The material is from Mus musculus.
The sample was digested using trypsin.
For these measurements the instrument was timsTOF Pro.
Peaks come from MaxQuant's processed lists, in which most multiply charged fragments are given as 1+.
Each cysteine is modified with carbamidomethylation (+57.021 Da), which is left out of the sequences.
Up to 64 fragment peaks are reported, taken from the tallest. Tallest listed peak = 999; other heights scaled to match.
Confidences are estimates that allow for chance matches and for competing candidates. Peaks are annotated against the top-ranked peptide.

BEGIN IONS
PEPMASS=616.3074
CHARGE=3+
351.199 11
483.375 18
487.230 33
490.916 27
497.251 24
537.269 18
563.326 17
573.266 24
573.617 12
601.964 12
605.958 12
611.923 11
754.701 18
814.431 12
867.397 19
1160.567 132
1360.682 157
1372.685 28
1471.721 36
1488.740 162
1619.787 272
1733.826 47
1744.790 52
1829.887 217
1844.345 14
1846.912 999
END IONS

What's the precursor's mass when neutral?
M = (m/z − 1.00728) × 3 = 1845.900 Da.

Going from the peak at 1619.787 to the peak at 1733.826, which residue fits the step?
With a residue mass of 114.043, asparagine (N) matches the gap of 114.039.

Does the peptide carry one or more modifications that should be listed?
Yes, lactylation on K5.

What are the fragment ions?
487.230 b4; 537.269 y9^2; 563.326 y5; 814.431 y7; 1160.567 y10; 1360.682 y11; 1471.721 y12-NH3; 1488.740 y12; 1619.787 y13; 1733.826 y14; 1846.912 prec

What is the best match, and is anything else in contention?
  LNMQK(+72.02)SMQNHAAVFR (prob. 0.90)

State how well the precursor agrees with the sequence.
Taking 616.3065 as the calculated m/z, the error equals +1.4 ppm.